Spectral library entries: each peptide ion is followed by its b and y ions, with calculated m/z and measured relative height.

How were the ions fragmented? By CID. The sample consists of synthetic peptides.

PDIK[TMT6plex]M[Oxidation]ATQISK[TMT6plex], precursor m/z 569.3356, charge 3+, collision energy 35
213.087 7 b2
232.158 1 y2++
326.171 4 b3
342.218 10 b4++
352.729 1 y4++
376.276 23 y1
403.253 3 y5++
415.736 9 b5++
438.771 2 y6++
451.254 23 b6++
463.308 100 y2
501.778 23 b7++
512.289 4 y7++
576.392 52 y3
622.350 34 b9++
665.866 7 b10++
683.429 19 b4
690.918 11 y8++
704.450 38 y4
747.460 4 y9++
804.973 3 y10++
805.498 31 y5
830.464 4 b5
876.535 6 y6
901.501 6 b6
1002.549 3 b7

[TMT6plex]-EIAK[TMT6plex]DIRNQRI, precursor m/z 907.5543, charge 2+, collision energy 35
359.213 2 b1
416.262 2 y3
472.297 2 b2
530.305 5 y4
671.909 5 y9++
686.406 7 y5
699.927 2 b8++
728.451 30 y10++
763.956 3 b9++
799.490 63 y6
842.007 77 b10++
900.592 5 b4
1015.619 100 b5
1128.703 2 b6
1284.804 5 b7
1398.847 2 b8
1526.906 2 b9

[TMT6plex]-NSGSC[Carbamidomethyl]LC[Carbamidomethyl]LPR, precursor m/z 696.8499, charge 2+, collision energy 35
272.172 30 y2
344.213 47 b1
385.256 20 y3
409.704 3 y6++
431.245 30 b2
488.267 19 b3
525.247 3 y9++
545.286 23 y4
575.299 32 b4
658.370 48 y5
735.329 43 b5
818.401 22 y6
848.413 55 b6
905.433 25 y7
962.455 69 y8
1008.444 100 b7
1049.487 97 y9
1121.528 88 b8
1218.581 22 b9

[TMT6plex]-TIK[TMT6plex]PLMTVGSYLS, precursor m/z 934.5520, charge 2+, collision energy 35
331.218 2 b1
444.302 11 b2
571.872 12 b6++
622.396 26 b7++
625.319 6 y6
671.930 45 b8++
700.441 33 b9++
712.905 1 y11++
726.367 6 y7
743.957 90 b10++
769.447 9 y12++
801.560 23 b3
825.489 99 b11++
857.407 2 y8
882.031 100 b12++
898.613 9 b4
1011.697 5 b5
1067.544 6 y10
1142.737 10 b6
1243.785 11 b7
1342.853 9 b8
1399.875 2 b9
1424.802 2 y11
1486.907 2 b10
1537.886 2 y12

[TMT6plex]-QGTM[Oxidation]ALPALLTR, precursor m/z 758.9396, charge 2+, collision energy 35
358.229 50 b1
670.425 100 y6
783.509 100 y7
847.455 100 b6

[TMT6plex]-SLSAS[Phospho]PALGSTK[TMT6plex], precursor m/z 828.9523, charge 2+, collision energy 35
317.202 3 b1
376.276 10 y1
430.286 4 b2
477.323 3 y2
517.318 6 b3
564.355 4 y3
570.797 2 y9++
588.355 8 b4
621.377 18 y4
670.855 2 y11++
734.461 100 y5
755.354 6 b5
805.498 4 y6
902.551 74 y7
923.444 4 b7
1036.528 9 b8
1069.549 4 y8
1093.549 1 b9
1140.586 2 y9
1227.618 2 y10
1281.629 1 b11
1340.702 1 y11

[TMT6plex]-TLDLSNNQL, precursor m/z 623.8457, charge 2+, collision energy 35
444.302 8 b2
488.246 3 y4
559.329 100 b3
575.278 14 y5
672.413 30 b4
759.445 19 b5
873.488 14 b6
987.531 8 b7

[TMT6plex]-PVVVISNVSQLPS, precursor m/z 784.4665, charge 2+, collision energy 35
316.187 9 y3
426.291 6 b2
525.360 6 b3
531.277 3 y5
624.428 12 b4
630.346 9 y6
737.512 21 b5
744.389 9 y7
831.421 3 y8
938.587 9 b7
1037.656 12 b8
1124.688 6 b9
1252.746 21 b10
1365.830 100 b11